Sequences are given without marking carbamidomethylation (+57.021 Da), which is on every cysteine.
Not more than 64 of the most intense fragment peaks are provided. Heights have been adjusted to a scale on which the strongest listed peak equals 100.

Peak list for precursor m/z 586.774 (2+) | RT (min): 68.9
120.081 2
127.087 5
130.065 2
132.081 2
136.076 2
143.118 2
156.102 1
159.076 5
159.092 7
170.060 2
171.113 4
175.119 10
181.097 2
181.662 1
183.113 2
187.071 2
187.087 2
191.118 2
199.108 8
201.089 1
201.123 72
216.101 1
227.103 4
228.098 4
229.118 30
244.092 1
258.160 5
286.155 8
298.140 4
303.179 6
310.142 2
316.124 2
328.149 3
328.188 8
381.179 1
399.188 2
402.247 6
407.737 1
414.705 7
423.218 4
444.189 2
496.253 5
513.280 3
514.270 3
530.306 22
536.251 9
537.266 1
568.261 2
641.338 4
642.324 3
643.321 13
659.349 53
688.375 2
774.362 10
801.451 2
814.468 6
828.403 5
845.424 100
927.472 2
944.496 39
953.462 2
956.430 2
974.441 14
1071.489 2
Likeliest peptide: TPEAMFSYAR [0.99]
Calculated monoisotopic mass: 1171.5332 Da | Matched intensity: 17% | Neutral mass: 1171.533 Da | Order taken from the database: S7-A9
Labelled peaks: 120.08 = imm F, 136.08 = imm Y, 171.11 = a2, 175.12 = y1, 181.10 = b2-18, 199.11 = b2, 310.14 = b3-18, 328.15 = b3, 381.18 = b4-18, 399.19 = b4, 496.25 = y4, 536.25 = y9^2, 643.32 = y5, 774.36 = y6, 956.43 = y8-18, 974.44 = y8, 1071.49 = y9
Likely interfering peptide: DIVWEQVQR/2 at m/z 586.81, with 229.12 = b2, 303.18 = y2, 328.19 = b3, 402.25 = y3, 514.27 = b4, 530.31 = y4, 659.35 = y5, 845.42 = y6, 944.50 = y7

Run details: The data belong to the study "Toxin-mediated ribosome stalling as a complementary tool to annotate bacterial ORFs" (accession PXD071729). This one is from Mycobacterium tuberculosis H37Rv. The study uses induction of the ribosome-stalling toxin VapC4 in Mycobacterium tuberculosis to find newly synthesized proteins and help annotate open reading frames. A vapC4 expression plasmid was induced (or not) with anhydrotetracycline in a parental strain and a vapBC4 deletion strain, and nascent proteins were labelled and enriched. Digestion protease: trypsin. Tandem mass spectra were obtained on Orbitrap Eclipse.